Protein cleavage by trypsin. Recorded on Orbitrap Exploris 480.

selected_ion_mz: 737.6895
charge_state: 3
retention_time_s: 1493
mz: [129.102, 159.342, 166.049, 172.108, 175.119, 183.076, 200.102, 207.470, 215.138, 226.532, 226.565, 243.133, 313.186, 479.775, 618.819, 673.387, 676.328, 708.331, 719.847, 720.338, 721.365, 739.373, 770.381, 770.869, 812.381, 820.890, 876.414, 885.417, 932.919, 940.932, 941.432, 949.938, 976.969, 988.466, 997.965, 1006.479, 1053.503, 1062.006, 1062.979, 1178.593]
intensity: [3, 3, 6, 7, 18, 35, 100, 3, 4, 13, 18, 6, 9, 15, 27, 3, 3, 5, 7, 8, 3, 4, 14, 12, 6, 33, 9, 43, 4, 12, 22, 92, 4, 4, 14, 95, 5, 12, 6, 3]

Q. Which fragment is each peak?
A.
172.108 a2
175.119 y1
183.076 b2-17
200.102 b2
215.138 internal IE-28
243.133 internal IE
313.186 b3
479.775 y7^2
618.819 y9^2
676.328 y10^2
719.847 y11^2
812.381 y13-17^2
820.890 y13^2
876.414 y14-18^2
885.417 y14^2
940.932 y15-18^2
941.432 y15-17^2
949.938 y15^2
997.965 y16-17^2
1006.479 y16^2

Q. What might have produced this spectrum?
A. AQIEETTSDYDREKLQER [0.99]